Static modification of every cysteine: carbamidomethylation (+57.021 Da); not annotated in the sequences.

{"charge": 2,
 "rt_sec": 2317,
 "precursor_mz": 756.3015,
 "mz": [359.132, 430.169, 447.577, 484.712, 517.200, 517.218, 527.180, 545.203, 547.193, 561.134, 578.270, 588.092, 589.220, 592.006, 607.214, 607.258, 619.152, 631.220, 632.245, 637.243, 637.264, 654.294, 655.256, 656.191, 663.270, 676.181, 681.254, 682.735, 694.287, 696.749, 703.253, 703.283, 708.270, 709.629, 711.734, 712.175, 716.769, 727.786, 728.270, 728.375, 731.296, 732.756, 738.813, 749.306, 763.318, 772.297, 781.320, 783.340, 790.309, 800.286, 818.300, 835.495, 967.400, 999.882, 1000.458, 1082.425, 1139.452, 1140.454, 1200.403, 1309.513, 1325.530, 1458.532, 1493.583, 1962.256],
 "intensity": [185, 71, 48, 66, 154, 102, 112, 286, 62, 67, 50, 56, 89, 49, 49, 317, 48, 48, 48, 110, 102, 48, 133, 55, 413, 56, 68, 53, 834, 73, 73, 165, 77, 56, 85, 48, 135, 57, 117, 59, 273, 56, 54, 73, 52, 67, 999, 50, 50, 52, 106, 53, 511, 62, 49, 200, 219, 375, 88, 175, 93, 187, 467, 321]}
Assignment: GEWGDWSSSCQGR (prob. 0.99)
Modified residues: only the fixed ones; Formula: C62H86N20O23S; Calculated monoisotopic mass: 1510.5895 Da; Mass error: -0.7 ppm; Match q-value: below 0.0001; Precursor neutral mass: 1510.588 Da; Order not fixed by the main ion series: S9-R13
Peak annotations: y5 at 607.258, y6 +S at 694.287, y7 +S at 781.320, y8 +W at 967.400, y9 +D at 1082.425, y10 +G at 1139.452, y11 +W at 1325.530, y11²⁺ at 663.270, y12²⁺ +E at 727.786, b4 at 430.169, b5 +D at 545.203, b7 +WS at 818.300, y7-H2O at 763.318, b5-H2O at 527.180, b7-H2O at 800.286, a5 at 517.200, a7 at 790.309, int WGD at 359.132

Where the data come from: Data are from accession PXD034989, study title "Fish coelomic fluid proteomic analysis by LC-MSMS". Proteolysis: trypsin. The peptides were measured on timsTOF Pro.